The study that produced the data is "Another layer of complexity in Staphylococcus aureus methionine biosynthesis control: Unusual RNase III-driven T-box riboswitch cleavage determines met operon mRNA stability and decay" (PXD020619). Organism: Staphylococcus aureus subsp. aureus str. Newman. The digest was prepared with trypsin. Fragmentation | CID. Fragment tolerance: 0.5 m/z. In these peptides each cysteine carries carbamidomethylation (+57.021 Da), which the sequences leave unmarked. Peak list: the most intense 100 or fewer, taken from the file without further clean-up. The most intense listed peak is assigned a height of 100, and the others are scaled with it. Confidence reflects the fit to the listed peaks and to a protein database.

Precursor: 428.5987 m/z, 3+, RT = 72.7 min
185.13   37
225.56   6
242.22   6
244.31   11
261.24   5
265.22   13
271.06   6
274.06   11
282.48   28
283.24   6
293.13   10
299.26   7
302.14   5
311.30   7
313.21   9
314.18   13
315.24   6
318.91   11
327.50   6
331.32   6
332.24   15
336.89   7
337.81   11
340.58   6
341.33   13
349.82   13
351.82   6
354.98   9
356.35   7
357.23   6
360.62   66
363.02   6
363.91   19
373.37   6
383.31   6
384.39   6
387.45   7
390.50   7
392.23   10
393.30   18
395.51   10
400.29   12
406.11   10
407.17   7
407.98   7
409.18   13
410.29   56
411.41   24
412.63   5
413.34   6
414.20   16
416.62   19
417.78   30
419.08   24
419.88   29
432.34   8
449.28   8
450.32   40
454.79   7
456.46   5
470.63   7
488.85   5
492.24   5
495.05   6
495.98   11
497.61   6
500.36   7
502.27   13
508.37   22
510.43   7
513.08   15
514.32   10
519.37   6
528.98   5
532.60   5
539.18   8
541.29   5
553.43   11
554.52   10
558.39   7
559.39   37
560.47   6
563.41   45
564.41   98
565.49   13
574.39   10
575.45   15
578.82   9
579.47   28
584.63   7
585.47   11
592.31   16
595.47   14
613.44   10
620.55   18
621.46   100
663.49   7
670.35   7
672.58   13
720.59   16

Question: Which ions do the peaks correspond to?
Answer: 450.32 = y4; 564.41 = y5; 663.49 = y6; 332.24 = y6^2+; 559.39 = y10^2+; 393.30 = b3; 508.37 = b4; 621.46 = b5; 720.59 = b6; 360.62 = b6^2+; 417.78 = b7^2+; 432.34 = y4-H2O

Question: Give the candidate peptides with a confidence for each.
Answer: {"R(+10)LIDIVNPTPK(+8)": "98%"}

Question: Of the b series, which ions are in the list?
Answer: b3, b4, b5, b6 and b7.

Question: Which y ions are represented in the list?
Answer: y4, y5, y6 and y10.

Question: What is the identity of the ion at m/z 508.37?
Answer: Ion: b4. m/z: 508.37. Corresponds to the first 4 residues (RLID), charge 1+.

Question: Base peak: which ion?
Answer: m/z 621.46, ion b5, the first 5 residues (RLIDI), charge 1+.